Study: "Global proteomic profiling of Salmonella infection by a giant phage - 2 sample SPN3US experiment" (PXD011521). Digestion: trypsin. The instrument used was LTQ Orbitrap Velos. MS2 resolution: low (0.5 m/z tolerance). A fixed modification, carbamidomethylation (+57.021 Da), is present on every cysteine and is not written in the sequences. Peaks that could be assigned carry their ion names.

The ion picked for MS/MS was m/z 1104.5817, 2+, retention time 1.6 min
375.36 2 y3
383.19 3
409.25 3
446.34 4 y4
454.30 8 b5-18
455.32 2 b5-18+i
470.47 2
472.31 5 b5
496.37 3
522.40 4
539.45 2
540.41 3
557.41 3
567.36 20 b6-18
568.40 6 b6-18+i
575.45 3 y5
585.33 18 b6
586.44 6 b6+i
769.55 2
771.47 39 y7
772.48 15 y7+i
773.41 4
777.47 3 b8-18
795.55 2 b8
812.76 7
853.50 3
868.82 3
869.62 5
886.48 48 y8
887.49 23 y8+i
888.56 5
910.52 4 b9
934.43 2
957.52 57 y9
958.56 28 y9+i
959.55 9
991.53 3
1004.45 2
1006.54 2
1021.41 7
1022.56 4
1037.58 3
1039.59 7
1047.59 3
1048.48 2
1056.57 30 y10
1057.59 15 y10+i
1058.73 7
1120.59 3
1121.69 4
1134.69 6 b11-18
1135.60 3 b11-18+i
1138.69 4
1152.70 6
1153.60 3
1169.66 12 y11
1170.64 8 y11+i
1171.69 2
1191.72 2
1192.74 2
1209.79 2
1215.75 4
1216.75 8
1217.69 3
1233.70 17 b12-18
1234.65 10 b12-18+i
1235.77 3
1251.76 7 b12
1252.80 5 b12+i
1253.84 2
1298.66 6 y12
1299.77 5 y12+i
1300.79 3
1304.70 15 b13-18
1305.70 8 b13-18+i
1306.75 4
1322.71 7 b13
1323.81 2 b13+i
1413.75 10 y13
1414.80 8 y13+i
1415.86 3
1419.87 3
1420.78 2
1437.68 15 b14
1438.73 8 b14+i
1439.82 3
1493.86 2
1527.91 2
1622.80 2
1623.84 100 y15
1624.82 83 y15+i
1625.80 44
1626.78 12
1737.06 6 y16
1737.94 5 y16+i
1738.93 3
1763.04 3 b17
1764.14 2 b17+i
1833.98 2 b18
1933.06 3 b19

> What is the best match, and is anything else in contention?
IADATLPLDELVADPVEAVEK, probability 99%

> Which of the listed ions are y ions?
y3, y4, y5, y7, y8, y9, y10, y11, y12, y13, y15 and y16.

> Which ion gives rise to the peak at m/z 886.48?
For m/z 886.48, the assignment is y8: the last 8 residues (DPVEAVEK), charge 1+.

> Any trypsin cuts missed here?
Count: 0.